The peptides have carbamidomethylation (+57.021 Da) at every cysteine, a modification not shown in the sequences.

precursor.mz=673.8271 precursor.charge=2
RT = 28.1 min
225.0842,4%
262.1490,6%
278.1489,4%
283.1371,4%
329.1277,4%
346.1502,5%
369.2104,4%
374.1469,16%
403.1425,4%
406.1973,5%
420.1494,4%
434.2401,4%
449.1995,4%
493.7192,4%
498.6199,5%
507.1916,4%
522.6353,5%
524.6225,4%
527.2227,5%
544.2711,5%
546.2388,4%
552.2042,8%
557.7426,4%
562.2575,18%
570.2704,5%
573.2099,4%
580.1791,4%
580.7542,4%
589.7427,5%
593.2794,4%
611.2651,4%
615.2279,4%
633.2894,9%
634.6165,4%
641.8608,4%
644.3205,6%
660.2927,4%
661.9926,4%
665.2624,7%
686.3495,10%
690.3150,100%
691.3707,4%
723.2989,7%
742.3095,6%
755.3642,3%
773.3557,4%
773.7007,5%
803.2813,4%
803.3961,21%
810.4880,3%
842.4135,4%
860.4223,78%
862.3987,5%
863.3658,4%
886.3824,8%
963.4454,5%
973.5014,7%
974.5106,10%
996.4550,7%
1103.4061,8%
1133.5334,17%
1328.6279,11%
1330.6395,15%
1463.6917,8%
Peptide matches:
- VNCIGIGAGGADSR | confident, 99%
Modified residues: only the fixed ones | Molecular formula: C53H91N19O20S | Matched intensity: 51% | Backbone bonds with an ion: 9 of 13 | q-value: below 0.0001 | Neutral mass: 1345.640 Da | Residues the ladder does not order: V1-N2, G10-D12, S13-R14
Fragment matches:
225.0842,4% ?
262.1490,6% y2
278.1489,4% ?
283.1371,4% ?
329.1277,4% ?
346.1502,5% a3
369.2104,4% ?
374.1469,16% b3
403.1425,4% ?
406.1973,5% ?
420.1494,4% ?
434.2401,4% ?
449.1995,4% ?
493.7192,4% ?
498.6199,5% ?
507.1916,4% ?
522.6353,5% ?
524.6225,4% ?
527.2227,5% b5-NH3
544.2711,5% ?
546.2388,4% ?
552.2042,8% ?
557.7426,4% ?
562.2575,18% y6
570.2704,5% ?
573.2099,4% ?
580.1791,4% ?
580.7542,4% ?
589.7427,5% ?
593.2794,4% ?
611.2651,4% ?
615.2279,4% ?
633.2894,9% y7
634.6165,4% ?
641.8608,4% ?
644.3205,6% ?
660.2927,4% ?
661.9926,4% ?
665.2624,7% ?
686.3495,10% ?
690.3150,100% y8
691.3707,4% ?
723.2989,7% ?
742.3095,6% ?
755.3642,3% ?
773.3557,4% ?
773.7007,5% ?
803.2813,4% ?
803.3961,21% y9
810.4880,3% ?
842.4135,4% b9
860.4223,78% y10
862.3987,5% ?
863.3658,4% ?
886.3824,8% ?
963.4454,5% ?
973.5014,7% y11
974.5106,10% ?
996.4550,7% ?
1103.4061,8% ?
1133.5334,17% y12
1328.6279,11% ?
1330.6395,15% ?
1463.6917,8% ?

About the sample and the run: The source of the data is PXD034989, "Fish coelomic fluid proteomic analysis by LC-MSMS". The protein sample was treated with trypsin for digestion. The instrument was timsTOF Pro.